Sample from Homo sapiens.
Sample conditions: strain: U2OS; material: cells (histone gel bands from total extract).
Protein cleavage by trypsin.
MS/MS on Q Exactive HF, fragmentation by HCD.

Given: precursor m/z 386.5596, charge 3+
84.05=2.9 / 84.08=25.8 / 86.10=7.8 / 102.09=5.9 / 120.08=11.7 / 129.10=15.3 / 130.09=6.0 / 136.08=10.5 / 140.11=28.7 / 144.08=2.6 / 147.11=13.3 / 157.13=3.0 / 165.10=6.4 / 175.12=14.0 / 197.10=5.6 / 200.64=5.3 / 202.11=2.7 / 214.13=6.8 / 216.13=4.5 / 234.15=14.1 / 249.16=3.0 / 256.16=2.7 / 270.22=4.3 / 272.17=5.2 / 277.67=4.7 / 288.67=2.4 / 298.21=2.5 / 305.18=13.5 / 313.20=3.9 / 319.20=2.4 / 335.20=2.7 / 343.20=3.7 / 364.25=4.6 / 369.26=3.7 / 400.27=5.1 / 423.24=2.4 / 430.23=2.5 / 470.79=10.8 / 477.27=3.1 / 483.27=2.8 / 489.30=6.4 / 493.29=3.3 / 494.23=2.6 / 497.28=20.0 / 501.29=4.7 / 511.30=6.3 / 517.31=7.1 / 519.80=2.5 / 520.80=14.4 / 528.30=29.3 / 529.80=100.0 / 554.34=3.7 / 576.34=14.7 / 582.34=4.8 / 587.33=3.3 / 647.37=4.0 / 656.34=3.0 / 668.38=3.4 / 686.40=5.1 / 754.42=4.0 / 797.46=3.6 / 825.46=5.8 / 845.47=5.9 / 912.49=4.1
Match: VGRPTASK[Propionyl]ASK
Conf.: 0.90
Chemical formula: C49H88N16O16 | Mass error: +0.5 ppm | Explained intensity: 56% | Bonds covered: 9 of 10 | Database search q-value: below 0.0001 | Protein: Nuclear ubiquitous casein and cyclin-dependent kinase substrate 1 (NUCKS1, Q9H1E3) | Precursor neutral mass: 1156.657 Da
Marked peaks: y1 = 147.11 | y2 = 234.15 | y3 = 305.18 | y4 = 489.30 | y5 = 576.34 | y5(2+) = 288.67 | y6 = 647.37 | y8 = 845.47 | y8(2+) = 423.24 | y9(2+) = 501.29 | y10(2+) = 529.80 | b3 = 313.20 | b5 = 511.30 | b6 = 582.34 | y1-NH3 = 130.09 | y2-H2O = 216.13 | y10-H2O(2+) = 520.80 | b5-H2O = 493.29 | b10-H2O(2+) = 497.28 | a2 = 129.10 | a6 = 554.34 | internal GR = 214.13 | internal ASK[Propionyl] = 343.20 | internal SK[Propionyl]AS = 430.23 | imm(K-NH3) = 84.08